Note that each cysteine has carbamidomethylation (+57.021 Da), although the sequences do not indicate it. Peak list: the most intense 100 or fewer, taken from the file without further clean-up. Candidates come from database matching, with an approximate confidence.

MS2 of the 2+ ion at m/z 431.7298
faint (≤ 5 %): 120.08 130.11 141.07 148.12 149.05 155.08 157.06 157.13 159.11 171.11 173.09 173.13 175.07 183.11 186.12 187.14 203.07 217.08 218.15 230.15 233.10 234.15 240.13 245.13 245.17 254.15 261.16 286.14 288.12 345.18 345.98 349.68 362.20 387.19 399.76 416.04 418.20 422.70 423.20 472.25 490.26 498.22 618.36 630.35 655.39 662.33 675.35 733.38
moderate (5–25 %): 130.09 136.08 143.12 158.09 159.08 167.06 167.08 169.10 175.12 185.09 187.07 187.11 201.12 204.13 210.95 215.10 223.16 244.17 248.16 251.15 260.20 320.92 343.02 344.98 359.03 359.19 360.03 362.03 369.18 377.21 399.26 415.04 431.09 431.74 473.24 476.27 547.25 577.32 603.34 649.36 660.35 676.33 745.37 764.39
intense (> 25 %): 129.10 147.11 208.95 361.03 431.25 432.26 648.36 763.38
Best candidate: VDATVETK - near certain, 99%
PTMs: none | Molecular formula: C36H63N9O15 | Precursor error: +0.8 ppm | Share of listed intensity explained: 31% | Bond coverage: 7 of 7 | Measured neutral mass: 861.445 Da
Peak assignments: 147.11 -> y1+; 248.16 -> y2+; 377.21 -> y3+; 476.27 -> y4+; 577.32 -> y5+; 648.36 -> y6+; 763.38 -> y7+; 215.10 -> b2+; 286.14 -> b3+; 387.19 -> b4+; 129.10 -> y1-H2O+; 130.09 -> y1-NH3+; 230.15 -> y2-H2O+; 359.19 -> y3-H2O+; 630.35 -> y6-H2O+; 745.37 -> y7-H2O+; 369.18 -> b4-H2O+; 187.11 -> a2+; 288.12 -> DAT internal; 130.11 -> y1-H2O+ isotope; 148.12 -> y1+ isotope; 649.36 -> y6+ isotope; 764.39 -> y7+ isotope

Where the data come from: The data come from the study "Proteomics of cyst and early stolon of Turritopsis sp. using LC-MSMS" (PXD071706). The proteins had been digested by trypsin. How were the spectra acquired? On LTQ Orbitrap, using HCD.